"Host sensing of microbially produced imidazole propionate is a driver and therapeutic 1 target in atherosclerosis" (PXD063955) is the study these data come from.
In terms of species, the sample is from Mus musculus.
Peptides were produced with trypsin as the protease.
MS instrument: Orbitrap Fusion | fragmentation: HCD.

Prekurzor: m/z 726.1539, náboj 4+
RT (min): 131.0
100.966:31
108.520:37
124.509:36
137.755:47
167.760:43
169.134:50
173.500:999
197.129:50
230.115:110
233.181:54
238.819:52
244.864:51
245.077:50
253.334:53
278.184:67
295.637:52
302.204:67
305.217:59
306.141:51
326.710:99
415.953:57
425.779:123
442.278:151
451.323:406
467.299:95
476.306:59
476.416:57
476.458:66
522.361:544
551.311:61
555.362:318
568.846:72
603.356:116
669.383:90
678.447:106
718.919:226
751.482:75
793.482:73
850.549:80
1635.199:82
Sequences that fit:
1) [+304.2071]-HIPVVTQGSNVQSLTQDDGVAK[+304.2071]: secure
Mods: a TMTpro tag on the N-terminus and a TMTpro tag on K22
Calculated mass: 2900.5853 Da
Precursor mass error: +0.4 ppm
Matched intensity: 60%
Backbone bonds with an ion: 13 of 21
Species: Bos taurus
Measured neutral mass: 2900.586 Da
Order not fixed by the main ion series: Q7-G8, S9-N10, Q12-D17, G19-V20
Ions assigned: 522.361 is y2, 451.323 is y1, 555.362 is b2, 718.919 is b11++, 442.278 is b1, 425.779 is b5++, 603.356 is b9-H2O++, 230.115 is internal-TQ, 678.447 is y4, 326.710 is b3++, 467.299 is b6-H2O++, 669.383 is b10++, 850.549 is b5, 751.482 is b4, 793.482 is y5, 568.846 is b8++, 278.184 is b2++, 305.217 is intact tag, 476.306 is b6++, 197.129 is internal-PV, 169.134 is internal-PV-CO